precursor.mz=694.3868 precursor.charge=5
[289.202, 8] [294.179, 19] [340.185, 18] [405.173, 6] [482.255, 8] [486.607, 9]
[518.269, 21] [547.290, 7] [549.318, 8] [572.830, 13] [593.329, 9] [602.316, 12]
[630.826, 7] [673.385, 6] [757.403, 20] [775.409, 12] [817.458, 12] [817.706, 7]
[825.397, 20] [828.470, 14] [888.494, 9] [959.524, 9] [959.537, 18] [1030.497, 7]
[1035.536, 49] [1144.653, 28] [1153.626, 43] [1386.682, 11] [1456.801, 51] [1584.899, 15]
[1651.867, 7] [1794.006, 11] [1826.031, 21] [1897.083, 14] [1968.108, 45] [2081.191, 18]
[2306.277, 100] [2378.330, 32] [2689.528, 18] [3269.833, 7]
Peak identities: y13 1456.801 | y14 1584.899 | y15++ 828.470 | y17 1826.031 | y18 1897.083 | y19 1968.108 | y20 2081.191 | y23 2378.330 | y26 2689.528 | b6 593.329 | b23-NH3++ 1153.626 | internal PPV 294.179 | internal PEI 340.185
Putative peptide: TTPPVPWPTLAPEIAAGLAKPVDALPGRPHELR (fairly high)
Chemical formula: C160H255N43O43
Calculated mass: 3466.9089 Da
Precursor error: -3.2 ppm
Intensity explained: 42%
Protein: Endonuclease (CCNA_00579, A0A0H3C426)
Protein positions: 313-345
Neutral mass: 3466.898 Da

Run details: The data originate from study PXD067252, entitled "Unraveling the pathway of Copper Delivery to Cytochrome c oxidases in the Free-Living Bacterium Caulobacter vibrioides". In terms of species, the sample is from Caulobacter vibrioides NA1000. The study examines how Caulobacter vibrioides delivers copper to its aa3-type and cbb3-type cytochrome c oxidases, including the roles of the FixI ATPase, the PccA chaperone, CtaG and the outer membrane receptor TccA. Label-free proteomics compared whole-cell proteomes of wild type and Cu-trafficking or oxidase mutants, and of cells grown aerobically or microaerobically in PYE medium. Enzymatic digestion was performed using trypsin. The instrument used was timsTOF Pro.